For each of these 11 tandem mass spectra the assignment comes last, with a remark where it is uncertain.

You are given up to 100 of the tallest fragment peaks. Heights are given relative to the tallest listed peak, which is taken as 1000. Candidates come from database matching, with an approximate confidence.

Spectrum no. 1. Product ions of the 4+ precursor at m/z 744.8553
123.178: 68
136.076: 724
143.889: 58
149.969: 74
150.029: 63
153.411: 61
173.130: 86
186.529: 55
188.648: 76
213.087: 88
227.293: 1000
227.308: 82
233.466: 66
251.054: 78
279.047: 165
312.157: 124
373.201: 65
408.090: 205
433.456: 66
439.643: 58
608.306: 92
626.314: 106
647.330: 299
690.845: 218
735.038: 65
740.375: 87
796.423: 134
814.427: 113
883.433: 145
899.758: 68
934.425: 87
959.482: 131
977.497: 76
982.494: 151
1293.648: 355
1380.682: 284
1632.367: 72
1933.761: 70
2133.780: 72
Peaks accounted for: y5 at 626.31, y7 at 883.43, y8 at 982.49, y11 at 1293.65, y11^2+ at 647.33, y12 at 1380.68, y12^2+ at 690.85, y13^2+ at 740.38, b8 at 814.43, b9 at 977.50, y5-H2O at 608.31, b8-H2O at 796.42, b9-H2O at 959.48, internal-PD at 213.09, internal-C[+45.9877]E-CO at 251.05, internal-C[+45.9877]E at 279.05, internal-PDV at 312.16, internal-C[+45.9877]EE at 408.09, imm(Y) at 136.08
Possible identities:
1. QATLETLGYLC[+45.9877]EEVSPDVVEQEHVNK	very likely, 90%
Mods: methylthio (MMTS) blocking on C11 | Precursor error: +1.0 ppm | Cleavages seen: 8 of 25 | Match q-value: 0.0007 | Protein's organism: Arabidopsis thaliana | Precursor neutral mass: 2975.392 Da

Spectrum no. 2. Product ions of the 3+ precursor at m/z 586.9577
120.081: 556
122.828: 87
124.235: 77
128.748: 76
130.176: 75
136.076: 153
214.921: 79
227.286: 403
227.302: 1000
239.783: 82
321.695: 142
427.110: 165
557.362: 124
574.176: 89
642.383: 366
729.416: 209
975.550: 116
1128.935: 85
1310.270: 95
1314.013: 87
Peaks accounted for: y6 at 642.38, y6^2+ at 321.70, y7 at 729.42, y9 at 975.55, b3 at 427.11, b4 at 574.18, imm(F) at 120.08, imm(Y) at 136.08
Possible identities:
1. NC[+45.9877]YFPLFVSPGVLEK	very likely, 90%
Mods: methylthio (MMTS) blocking on C2 | Precursor error: -0.5 ppm | Cleavages seen: 5 of 14 | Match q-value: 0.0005 | Precursor neutral mass: 1757.851 Da

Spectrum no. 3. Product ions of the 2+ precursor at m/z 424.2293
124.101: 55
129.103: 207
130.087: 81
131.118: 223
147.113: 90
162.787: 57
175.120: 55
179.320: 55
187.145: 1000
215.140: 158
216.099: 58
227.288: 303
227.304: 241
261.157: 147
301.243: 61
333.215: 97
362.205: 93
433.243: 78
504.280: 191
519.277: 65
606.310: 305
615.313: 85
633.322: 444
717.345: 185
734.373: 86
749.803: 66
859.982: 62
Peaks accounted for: y1 at 147.11, y2 at 261.16, y3 at 362.21, y4 at 433.24, y5 at 504.28, y6 at 633.32, b2 at 215.14, y1-H2O at 129.10, y1-NH3 at 130.09, y6-H2O at 615.31, a2 at 187.15, internal-TN at 216.10
Possible identities:
1. TIEAATNK	near certain, 98%
Mods: none | Precursor error: -0.8 ppm | Cleavages seen: 6 of 7 | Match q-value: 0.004 | Precursor neutral mass: 846.444 Da

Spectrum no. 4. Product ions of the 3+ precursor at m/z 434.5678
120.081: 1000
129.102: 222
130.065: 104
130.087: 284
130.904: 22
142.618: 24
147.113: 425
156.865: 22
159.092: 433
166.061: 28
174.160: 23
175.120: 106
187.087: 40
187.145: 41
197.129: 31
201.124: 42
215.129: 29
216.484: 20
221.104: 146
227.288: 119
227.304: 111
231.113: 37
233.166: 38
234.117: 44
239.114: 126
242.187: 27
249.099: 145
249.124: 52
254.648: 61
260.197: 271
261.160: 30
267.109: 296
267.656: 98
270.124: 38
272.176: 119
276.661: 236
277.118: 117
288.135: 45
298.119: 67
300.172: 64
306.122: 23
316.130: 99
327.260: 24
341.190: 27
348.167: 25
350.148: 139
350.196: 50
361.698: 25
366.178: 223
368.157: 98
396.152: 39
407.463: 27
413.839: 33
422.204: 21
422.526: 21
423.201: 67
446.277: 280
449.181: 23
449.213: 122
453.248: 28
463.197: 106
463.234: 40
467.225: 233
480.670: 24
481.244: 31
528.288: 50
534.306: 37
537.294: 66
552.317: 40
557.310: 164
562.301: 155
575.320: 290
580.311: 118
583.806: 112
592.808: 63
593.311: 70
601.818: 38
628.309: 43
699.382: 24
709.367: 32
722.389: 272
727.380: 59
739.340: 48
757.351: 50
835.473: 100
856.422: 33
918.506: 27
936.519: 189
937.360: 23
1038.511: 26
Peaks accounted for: y1 at 147.11, y2 at 260.20, y3 at 446.28, y4 at 575.32, y5 at 722.39, y5^2+ at 361.70, y6 at 835.47, y7 at 936.52, y8^2+ at 537.29, y9^2+ at 601.82, b3 at 366.18, b4 at 467.23, b4^2+ at 234.12, b5 at 580.31, b6 at 727.38, b7 at 856.42, y1-H2O at 129.10, y1-NH3 at 130.09, y2-H2O at 242.19, y3-NH3^2+ at 215.13, y4-H2O at 557.31, y7-H2O at 918.51, y8-H2O^2+ at 528.29, y9-H2O^2+ at 592.81, b3-H2O at 348.17, b4-H2O at 449.21, b5-H2O at 562.30, b6-H2O at 709.37, a2 at 201.12, a5 at 552.32, a6 at 699.38, internal-HT-H2O at 221.10, internal-LF-CO at 233.17, internal-HT at 239.11, internal-EH-H2O at 249.10, internal-FE-CO at 249.12, internal-LF at 261.16, internal-EH at 267.11, internal-WL-CO at 272.18, internal-FE at 277.12, internal-EW-CO at 288.14, internal-EW-H2O at 298.12, internal-WL at 300.17, internal-EW at 316.13, internal-EHT-H2O at 350.15, internal-EHT at 368.16, internal-FEW at 463.20, internal-EHTL at 481.24, imm(F) at 120.08, imm(W) at 159.09, y9-H2O^2+ isotope at 593.31
Possible identities:
1. VEHTLFEWLK	near certain, 99%
Mods: none | Precursor error: -0.0 ppm | Cleavages seen: 9 of 9 | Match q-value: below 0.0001 | Precursor neutral mass: 1300.682 Da

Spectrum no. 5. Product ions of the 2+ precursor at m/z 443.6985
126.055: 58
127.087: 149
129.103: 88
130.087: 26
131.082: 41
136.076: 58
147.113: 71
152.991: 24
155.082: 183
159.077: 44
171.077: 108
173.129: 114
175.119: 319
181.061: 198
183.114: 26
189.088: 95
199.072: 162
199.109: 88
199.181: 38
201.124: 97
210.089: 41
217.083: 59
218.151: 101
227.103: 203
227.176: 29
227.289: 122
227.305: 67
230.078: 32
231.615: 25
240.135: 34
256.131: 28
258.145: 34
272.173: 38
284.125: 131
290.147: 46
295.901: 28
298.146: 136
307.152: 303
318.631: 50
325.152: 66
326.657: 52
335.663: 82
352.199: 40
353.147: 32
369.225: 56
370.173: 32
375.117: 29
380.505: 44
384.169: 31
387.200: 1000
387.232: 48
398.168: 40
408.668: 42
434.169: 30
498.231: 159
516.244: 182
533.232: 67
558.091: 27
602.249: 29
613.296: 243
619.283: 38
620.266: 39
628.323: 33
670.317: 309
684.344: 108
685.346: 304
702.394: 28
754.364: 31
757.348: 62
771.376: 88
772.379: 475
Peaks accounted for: y1 at 175.12, y2 at 290.15, y3 at 387.20, y4 at 516.24, y5 at 613.30, y5^2+ at 307.15, y6 at 670.32, y6^2+ at 335.66, y7 at 757.35, b2 at 217.08, y3-NH3 at 370.17, y4-H2O at 498.23, y5-H2O^2+ at 298.15, y6-H2O^2+ at 326.66, b2-H2O at 199.07, b4-H2O at 353.15, a2 at 189.09, internal-GP-CO at 127.09, internal-GP at 155.08, internal-PE-CO at 199.11, internal-PE at 227.10, internal-GPE at 284.13
Possible identities:
1. ESGPEPDR	near certain, 99%
Mods: none | Precursor error: -0.4 ppm | Cleavages seen: 7 of 7 | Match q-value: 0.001 | Precursor neutral mass: 885.382 Da

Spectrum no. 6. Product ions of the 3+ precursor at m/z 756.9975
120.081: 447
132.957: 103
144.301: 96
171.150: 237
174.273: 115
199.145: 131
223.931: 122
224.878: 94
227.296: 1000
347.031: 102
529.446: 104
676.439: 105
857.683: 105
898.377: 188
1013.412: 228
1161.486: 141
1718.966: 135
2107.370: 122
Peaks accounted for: y7 at 898.38, y8 at 1013.41, b2 at 199.15, a2 at 171.15, imm(F) at 120.08
Possible identities:
1. VVSFVC[+45.9877]WELFDEQSDEYK	toss-up, 60%
2. another sequence or form	toss-up, 40%
Precursor neutral mass: 2267.971 Da

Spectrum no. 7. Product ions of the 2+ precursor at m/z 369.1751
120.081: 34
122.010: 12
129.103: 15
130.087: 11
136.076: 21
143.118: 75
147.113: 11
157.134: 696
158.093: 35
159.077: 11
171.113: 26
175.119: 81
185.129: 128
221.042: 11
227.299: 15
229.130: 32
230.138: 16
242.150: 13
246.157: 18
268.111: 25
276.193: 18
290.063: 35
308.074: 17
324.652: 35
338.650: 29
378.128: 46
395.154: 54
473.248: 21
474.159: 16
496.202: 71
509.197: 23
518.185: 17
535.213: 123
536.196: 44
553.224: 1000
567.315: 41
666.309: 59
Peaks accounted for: y1 at 175.12, y2 at 246.16, y3 at 395.15, y4 at 496.20, y5 at 553.22, y6 at 666.31, b2 at 185.13, b3 at 242.15, y1-NH3 at 158.09, y2-NH3 at 229.13, y3-NH3 at 378.13, y5-H2O at 535.21, y5-NH3 at 536.20, y5-H2O^2+ at 268.11, y6-H2O^2+ at 324.65, a2 at 157.13, internal-LG-CO at 143.12, internal-GT at 159.08, internal-LG at 171.11, internal-C[+45.9877]A at 221.04, internal-GTC[+45.9877]-H2O at 290.06, internal-GTC[+45.9877] at 308.07
Possible identities:
1. ALGTC[+45.9877]AR	near certain, 99%
Mods: methylthio (MMTS) blocking on C5 | Precursor error: -0.5 ppm | Cleavages seen: 6 of 6 | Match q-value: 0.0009 | Precursor neutral mass: 736.336 Da

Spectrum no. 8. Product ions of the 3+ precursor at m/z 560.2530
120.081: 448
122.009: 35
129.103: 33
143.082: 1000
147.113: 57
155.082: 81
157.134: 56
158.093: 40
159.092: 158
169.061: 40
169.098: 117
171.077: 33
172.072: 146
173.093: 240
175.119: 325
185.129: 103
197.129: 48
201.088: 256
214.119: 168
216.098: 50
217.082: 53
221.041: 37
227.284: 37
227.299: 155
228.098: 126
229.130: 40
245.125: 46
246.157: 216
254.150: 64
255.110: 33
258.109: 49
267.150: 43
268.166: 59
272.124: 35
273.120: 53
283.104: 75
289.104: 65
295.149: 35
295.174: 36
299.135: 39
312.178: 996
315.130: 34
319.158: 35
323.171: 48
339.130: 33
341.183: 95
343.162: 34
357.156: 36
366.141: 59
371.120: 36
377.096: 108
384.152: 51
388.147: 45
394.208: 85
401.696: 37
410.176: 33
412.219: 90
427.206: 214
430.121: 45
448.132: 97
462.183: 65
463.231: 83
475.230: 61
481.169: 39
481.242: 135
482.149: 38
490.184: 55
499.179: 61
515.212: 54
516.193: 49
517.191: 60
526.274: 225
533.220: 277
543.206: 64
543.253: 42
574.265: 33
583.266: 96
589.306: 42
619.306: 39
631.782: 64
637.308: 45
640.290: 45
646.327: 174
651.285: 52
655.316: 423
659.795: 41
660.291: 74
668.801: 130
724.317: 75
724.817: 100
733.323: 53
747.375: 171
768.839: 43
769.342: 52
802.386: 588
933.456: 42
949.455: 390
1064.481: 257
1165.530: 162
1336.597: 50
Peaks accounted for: y1 at 175.12, y2 at 312.18, y3 at 427.21, y4 at 526.27, y5 at 655.32, y6 at 802.39, y6^2+ at 401.70, y7 at 949.46, y7^2+ at 475.23, y8 at 1064.48, y9 at 1165.53, y9^2+ at 583.27, y10^2+ at 640.29, y11 at 1336.60, y11^2+ at 668.80, y12^2+ at 733.32, y13^2+ at 768.84, b2 at 143.08, b3 at 214.12, b4 at 343.16, y1-NH3 at 158.09, y2-NH3 at 295.15, y3-NH3 at 410.18, y5-H2O at 637.31, y5-H2O^2+ at 319.16, y9-H2O^2+ at 574.27, y10-NH3^2+ at 631.78, y11-H2O^2+ at 659.80, y11-NH3^2+ at 660.29, y12-H2O^2+ at 724.32, internal-GN at 172.07, internal-AE-CO at 173.09, internal-AE at 201.09, internal-NT at 216.10, internal-TD at 217.08, internal-GNT-H2O at 255.11, internal-AEG at 258.11, internal-AAE at 272.12, internal-GNT at 273.12, internal-GNTD at 388.15, imm(F) at 120.08, y12-H2O^2+ isotope at 724.82, y13^2+ isotope at 769.34
Possible identities:
1. AAAEGNTDFFEVDHR	near certain, 99%
Mods: none | Precursor error: -0.7 ppm | Cleavages seen: 13 of 14 | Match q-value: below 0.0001 | Precursor neutral mass: 1677.737 Da

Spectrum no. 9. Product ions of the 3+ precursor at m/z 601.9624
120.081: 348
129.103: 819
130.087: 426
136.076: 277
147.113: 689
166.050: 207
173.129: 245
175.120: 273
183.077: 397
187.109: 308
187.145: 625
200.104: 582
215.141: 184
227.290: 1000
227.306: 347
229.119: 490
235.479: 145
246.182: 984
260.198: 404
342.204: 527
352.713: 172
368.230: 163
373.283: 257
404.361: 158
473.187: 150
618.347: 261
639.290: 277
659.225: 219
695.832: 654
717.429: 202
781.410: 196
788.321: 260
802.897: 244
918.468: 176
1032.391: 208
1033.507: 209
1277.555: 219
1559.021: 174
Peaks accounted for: y1 at 147.11, y2 at 246.18, y6 at 618.35, y7 at 781.41, y8 at 918.47, y9 at 1033.51, y11 at 1277.56, y11^2+ at 639.29, y12^2+ at 695.83, y14^2+ at 802.90, b2 at 200.10, y1-H2O at 129.10, y1-NH3 at 130.09, b2-NH3 at 183.08, internal-TI-CO at 187.15, internal-TI at 215.14, internal-LD at 229.12, internal-ILD at 342.20, internal-LDED at 473.19, imm(Y) at 136.08
Possible identities:
1. AQTILDEDHYGLSDVK	near certain, 99%
Mods: none | Precursor error: -1.8 ppm | Cleavages seen: 9 of 15 | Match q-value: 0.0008 | Precursor neutral mass: 1802.865 Da

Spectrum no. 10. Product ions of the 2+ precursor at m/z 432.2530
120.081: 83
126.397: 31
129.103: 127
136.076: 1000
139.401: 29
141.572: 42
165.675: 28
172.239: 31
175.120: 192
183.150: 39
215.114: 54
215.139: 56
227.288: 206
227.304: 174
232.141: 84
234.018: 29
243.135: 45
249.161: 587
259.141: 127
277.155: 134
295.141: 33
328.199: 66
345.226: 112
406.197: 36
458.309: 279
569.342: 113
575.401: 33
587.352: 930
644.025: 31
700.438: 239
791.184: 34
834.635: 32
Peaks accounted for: y1 at 175.12, y2 at 232.14, y3 at 345.23, y4 at 458.31, y5 at 587.35, y6 at 700.44, b2 at 277.16, b3 at 406.20, y2-NH3 at 215.11, y3-NH3 at 328.20, y5-H2O at 569.34, b2-H2O at 259.14, a2 at 249.16, internal-LE-CO at 215.14, internal-LE at 243.14, imm(Y) at 136.08
Possible identities:
1. YLEILGR	near certain, 99%
Mods: none | Precursor error: +0.2 ppm | Cleavages seen: 6 of 6 | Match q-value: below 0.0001 | Precursor neutral mass: 862.491 Da

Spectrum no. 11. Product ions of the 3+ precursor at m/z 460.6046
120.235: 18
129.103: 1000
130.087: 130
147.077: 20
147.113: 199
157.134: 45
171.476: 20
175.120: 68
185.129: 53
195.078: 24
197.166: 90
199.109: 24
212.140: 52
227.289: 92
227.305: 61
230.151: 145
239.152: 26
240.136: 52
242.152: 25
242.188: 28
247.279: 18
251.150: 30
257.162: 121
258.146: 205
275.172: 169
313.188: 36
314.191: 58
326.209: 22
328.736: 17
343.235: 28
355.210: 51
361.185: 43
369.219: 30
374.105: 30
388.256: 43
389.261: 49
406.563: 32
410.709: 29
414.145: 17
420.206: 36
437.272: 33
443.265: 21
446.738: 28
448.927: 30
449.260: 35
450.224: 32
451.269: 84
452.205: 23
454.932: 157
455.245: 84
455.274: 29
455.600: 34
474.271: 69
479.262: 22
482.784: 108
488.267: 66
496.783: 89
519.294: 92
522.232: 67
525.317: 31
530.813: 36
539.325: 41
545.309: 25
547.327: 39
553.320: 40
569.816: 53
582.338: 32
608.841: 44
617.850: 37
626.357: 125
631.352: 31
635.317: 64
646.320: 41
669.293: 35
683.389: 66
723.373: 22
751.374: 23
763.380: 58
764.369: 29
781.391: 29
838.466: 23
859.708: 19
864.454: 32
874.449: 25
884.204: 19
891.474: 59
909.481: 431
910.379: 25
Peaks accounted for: y1 at 147.11, y2 at 275.17, y3 at 388.26, y4 at 525.32, y5 at 582.34, y6 at 683.39, y8 at 909.48, y8^2+ at 455.25, y9^2+ at 519.29, y10^2+ at 569.82, y11^2+ at 626.36, b2 at 242.19, b3 at 343.24, b9^2+ at 496.78, b10^2+ at 553.32, y1-H2O at 129.10, y1-NH3 at 130.09, y2-H2O at 257.16, y2-NH3 at 258.15, y8-H2O at 891.47, y11-NH3^2+ at 617.85, b3-NH3 at 326.21, b8-NH3 at 838.47, b9-NH3^2+ at 488.27, b11-NH3^2+ at 608.84, precursor-NH3^3+ at 454.93, internal-PETGH at 522.23, internal-PETGHL at 635.32
Possible identities:
1. KLTKPETGHLQK	near certain, 99%
Mods: none | Precursor error: -0.9 ppm | Cleavages seen: 10 of 11 | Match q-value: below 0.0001 | Precursor neutral mass: 1378.792 Da

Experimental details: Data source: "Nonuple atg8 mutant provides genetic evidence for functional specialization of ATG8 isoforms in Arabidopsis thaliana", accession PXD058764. The sample was sourced from Arabidopsis thaliana. Sample details: strain: Col-0; material: seedlings, 7-day-old; extract: streptavidin pull-down of biotinylated proteins, on-bead trypsin digest. The enzyme used for digestion was trypsin. Precursors were fragmented using HCD; instrument: Orbitrap Exploris 480.